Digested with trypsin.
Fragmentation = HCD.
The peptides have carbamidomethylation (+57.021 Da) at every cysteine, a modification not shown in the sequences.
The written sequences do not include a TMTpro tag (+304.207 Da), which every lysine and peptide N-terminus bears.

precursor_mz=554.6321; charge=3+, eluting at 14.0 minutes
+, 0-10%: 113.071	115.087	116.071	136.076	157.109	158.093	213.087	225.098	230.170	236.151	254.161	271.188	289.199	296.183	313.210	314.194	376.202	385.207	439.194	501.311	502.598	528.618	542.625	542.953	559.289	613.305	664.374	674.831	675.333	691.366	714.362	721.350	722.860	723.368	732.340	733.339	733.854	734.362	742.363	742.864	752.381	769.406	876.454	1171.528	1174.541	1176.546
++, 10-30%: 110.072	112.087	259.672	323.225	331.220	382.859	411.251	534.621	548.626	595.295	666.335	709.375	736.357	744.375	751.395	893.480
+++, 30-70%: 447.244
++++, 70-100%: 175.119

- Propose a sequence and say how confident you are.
  - GRYPDHSVDRR	high, 99%

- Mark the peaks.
    175.119 y1
  331.220 y2
  769.406 y6
  385.207 y6^2
  259.672 b2^2
  893.480 b5
  447.244 b5^2
  559.289 b7^2
  666.335 b9^2
  157.109 y1-H2O
  158.093 y1-NH3
  313.210 y2-H2O
  314.194 y2-NH3
  751.395 y6-H2O
  752.381 y6-NH3
  376.202 y6-H2O^2
  501.311 b2-NH3
  664.374 b3-NH3
  876.454 b5-NH3
  548.626 parent-H2O^3
  213.087 int. PD
  225.098 int. HS
  439.194 int. DHSV
  110.072 imm. H
  112.087 imm. R-NH3
  136.076 imm. Y

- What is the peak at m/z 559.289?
  The peak at m/z 559.289 is assigned to b7^2, which represents the first 7 residues (GRYPDHS), charge 2+.

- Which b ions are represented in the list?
  b2, b5, b7 and b9.

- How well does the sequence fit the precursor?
  The deviation from the calculated m/z of 554.6312 is +1.6 ppm.

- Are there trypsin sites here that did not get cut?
  2 missed, following R2 and R10.